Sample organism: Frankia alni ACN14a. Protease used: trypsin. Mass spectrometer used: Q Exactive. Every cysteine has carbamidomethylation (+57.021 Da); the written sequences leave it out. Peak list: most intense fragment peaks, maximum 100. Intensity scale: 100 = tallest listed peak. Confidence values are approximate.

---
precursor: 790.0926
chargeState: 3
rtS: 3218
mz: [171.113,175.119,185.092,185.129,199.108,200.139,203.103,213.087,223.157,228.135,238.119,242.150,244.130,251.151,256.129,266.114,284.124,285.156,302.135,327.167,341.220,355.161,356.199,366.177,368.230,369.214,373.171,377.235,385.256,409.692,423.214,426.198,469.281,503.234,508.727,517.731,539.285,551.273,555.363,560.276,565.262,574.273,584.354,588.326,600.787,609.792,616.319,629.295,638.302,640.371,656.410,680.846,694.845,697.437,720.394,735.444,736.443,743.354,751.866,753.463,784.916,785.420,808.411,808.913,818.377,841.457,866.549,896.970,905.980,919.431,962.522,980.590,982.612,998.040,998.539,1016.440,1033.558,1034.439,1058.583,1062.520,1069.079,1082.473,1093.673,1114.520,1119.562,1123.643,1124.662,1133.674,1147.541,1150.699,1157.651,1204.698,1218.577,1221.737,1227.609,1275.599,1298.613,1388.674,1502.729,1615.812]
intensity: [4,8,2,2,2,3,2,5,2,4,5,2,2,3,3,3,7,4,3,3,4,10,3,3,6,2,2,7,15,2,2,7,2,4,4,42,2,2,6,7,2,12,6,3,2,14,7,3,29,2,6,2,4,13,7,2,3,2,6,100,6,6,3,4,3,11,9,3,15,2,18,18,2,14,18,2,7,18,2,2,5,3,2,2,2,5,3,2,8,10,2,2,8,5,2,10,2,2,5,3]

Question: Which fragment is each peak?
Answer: 171.113: internal GL; 175.119: y1+; 185.129: internal IA; 199.108: internal PT; 200.139: internal LN-CO; 223.157: a2+; 228.135: internal LN; 238.119: internal PTG-H2O; 242.150: internal IAG; 251.151: b2+; 256.129: internal PTG; 285.156: internal GLN; 341.220: internal LNI; 366.177: b3+; 368.230: y3-NH3+; 369.214: internal IPTG; 377.235: y7++; 385.256: y3+; 409.692: b7++; 503.234: b4+; 508.727: b9-H2O++; 517.731: b9++; 555.363: y5+; 565.262: b10-H2O++; 574.273: b10++; 588.326: a5+; 600.787: b11-H2O++; 609.792: b11++; 616.319: b5+; 629.295: b12-H2O++; 638.302: b12++; 656.410: y6+; 694.845: b13++; 736.443: y7-NH3+; 743.354: b14-NH3++; 751.866: b14++; 753.463: y7+; 808.411: b15++; 808.913: b15++ isotope; 818.377: b7+; 866.549: y8+; 919.431: b8+; 980.590: y9+; 1016.440: b9-H2O+; 1093.673: y10+; 1133.674: y11-NH3+; 1147.541: b10+; 1150.699: y11+; 1204.698: y12-NH3+; 1218.577: b11+; 1221.737: y12+; 1275.599: b12+; 1388.674: b13+; 1502.729: b14+; 1615.812: b15+

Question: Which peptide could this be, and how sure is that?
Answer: HLDHISDTDIAGLNIPTGIPLR [secure]
Probable second peptide in the scan: ETAAALEIECRPLTDLPGALAR (3+, m/z 789.75): 302.135: b3+; 373.171: b4+; 584.354: y6+; 697.437: y7+; 1123.643: y11+